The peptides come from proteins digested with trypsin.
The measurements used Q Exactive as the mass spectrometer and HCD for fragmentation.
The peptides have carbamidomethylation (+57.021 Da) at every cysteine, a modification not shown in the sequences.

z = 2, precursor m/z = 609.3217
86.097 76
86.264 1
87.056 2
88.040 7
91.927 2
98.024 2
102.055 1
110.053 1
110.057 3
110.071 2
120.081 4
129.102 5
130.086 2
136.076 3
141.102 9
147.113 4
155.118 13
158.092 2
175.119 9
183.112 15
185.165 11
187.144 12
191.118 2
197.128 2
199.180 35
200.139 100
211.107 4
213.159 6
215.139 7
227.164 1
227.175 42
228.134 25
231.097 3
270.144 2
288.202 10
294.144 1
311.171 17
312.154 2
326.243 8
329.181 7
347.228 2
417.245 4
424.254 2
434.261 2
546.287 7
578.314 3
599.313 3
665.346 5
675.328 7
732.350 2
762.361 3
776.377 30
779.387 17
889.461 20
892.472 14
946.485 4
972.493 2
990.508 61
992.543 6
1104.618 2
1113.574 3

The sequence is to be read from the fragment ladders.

Since the precursor at m/z 609.3217 has charge 2+, its neutral mass is 1216.629 Da.

Here is the y series, read from the C-terminus and starting from water plus a proton (19.018):
y1 175.119: +156.101 = R
y2 288.202: +113.083 = L/I
y3 417.245: +129.043 = E
y4 546.287: +129.042 = E
y5 675.328: +129.041 = E
y6 776.377: +101.049 = T
y7 889.461: +113.084 = L/I
y8 990.508: +101.047 = T
Delta mass, final y ion to intact peptide (MH+): 227.13 = maybe A + R, or L/I + N, or Q + V; order not shown

Reading from the N-terminal end, the b series starts at a proton (1.007):
b2 228.134: +227.127 = maybe A + R, or L/I + N, or Q + V; order not shown
b3 329.181: +101.047 = T

Sequence with mass gaps: [227.127 Da]TLTEEELR. L = Leu or Ile.

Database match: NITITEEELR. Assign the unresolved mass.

227.127 Da is NI, whose residues add up to 227.127.
The whole peptide comes to 1216.630 Da, against 1216.629 measured.

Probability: 0.99
Interpreted peaks: 86.097 immonium L/I, 87.056 a1, 102.055 immonium E, 158.092 y1-NH3, 175.119 y1, 187.144 internal IT-CO, 197.128 internal IT-H2O, 200.139 a2, 211.107 b2-NH3, 215.139 internal IT, 228.134 b2, 231.097 internal TE, 288.202 y2, 311.171 b3-H2O, 312.154 b3-NH3, 329.181 b3, 417.245 y3, 424.254 b4-H2O, 546.287 y4, 675.328 y5, 776.377 y6, 889.461 y7, 972.493 y8-H2O, 990.508 y8
Likely also present: ILVINSGSSSLK, charge 2, m/z 609.36; its peaks: 147.113 y1, 227.175 b2, 326.243 b3, 347.228 y3, 434.261 y4, 578.314 y6, 665.346 y7, 779.387 y8, 892.472 y9, 1104.618 y11